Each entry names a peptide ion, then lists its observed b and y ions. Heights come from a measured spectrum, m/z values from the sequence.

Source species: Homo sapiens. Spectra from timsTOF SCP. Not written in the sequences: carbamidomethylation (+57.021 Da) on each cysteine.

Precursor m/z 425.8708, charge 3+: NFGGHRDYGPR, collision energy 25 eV
262.12 <45.7> = b(2)
329.19 <25.6> = y(3)
376.16 <13.1> = b(4)
382.20 <61.3> = y(6)++
450.73 <65.3> = y(7)++
479.24 <62.8> = y(8)++
492.26 <38.2> = y(4)
507.75 <100.0> = y(9)++
581.28 <58.8> = y(10)++
607.28 <38.2> = y(5)

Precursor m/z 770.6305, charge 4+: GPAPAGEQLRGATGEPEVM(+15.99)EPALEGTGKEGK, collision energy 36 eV
333.18 <18.2> = y(3)
394.21 <59.9> = b(5)
403.21 <88.6> = y(8)++
518.29 <72.7> = y(5)
543.79 <92.4> = y(11)++
553.29 <58.3> = b(12)++
580.27 <50.8> = b(7)
603.81 <82.6> = b(13)++
619.34 <54.5> = y(6)
676.36 <93.2> = y(7)
681.83 <66.7> = y(13)++
696.85 <100.0> = b(15)++
708.33 <36.4> = b(8)
731.37 <62.1> = y(14)++
805.41 <85.6> = y(8)
809.89 <86.4> = b(17)++
844.41 <66.7> = y(16)++
859.43 <79.5> = b(18)++
918.49 <49.2> = y(9)
932.95 <71.2> = b(19)++
989.53 <70.5> = y(10)
1023.49 <61.4> = y(20)++
1045.99 <71.2> = b(21)++
1081.51 <40.9> = b(22)++
1086.58 <34.8> = y(11)
1215.62 <48.5> = y(12)

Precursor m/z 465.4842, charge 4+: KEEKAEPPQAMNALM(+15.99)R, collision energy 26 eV
129.58 <6.7> = b(2)++
310.66 <15.7> = y(5)++
322.15 <73.9> = y(2)
435.24 <81.3> = y(3)
506.28 <75.4> = y(4)
515.28 <81.3> = b(4)
519.27 <14.9> = b(9)++
554.79 <33.6> = b(10)++
620.31 <100.0> = b(11)++
620.32 <27.6> = y(5)

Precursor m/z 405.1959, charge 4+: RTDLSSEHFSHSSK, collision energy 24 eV
287.15 <38.1> = b(5)++
321.18 <40.5> = y(3)
373.18 <100.0> = b(3)
415.20 <30.8> = y(7)++
458.24 <33.6> = y(4)
463.72 <43.3> = b(8)++
479.72 <68.2> = y(8)++
486.27 <29.4> = b(4)
523.24 <32.2> = y(9)++
545.27 <21.8> = y(5)
566.75 <84.8> = y(10)++
573.30 <6.6> = b(5)
660.33 <31.8> = b(6)
692.34 <36.3> = y(6)
829.40 <24.6> = y(7)

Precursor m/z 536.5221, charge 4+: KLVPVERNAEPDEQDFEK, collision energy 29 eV
341.25 <64.4> = b(3)
423.22 <55.9> = y(3)
438.31 <68.9> = b(4)
468.78 <50.3> = b(8)++
504.22 <100.0> = y(8)++
504.30 <75.7> = b(9)++
537.38 <63.3> = b(5)
538.25 <55.9> = y(4)
568.82 <59.9> = b(10)++
666.31 <35.6> = y(5)
674.86 <66.1> = b(12)++
739.39 <67.2> = b(13)++
795.35 <56.5> = y(6)
901.91 <65.5> = y(15)++
910.38 <5.6> = y(7)
1007.43 <27.1> = y(8)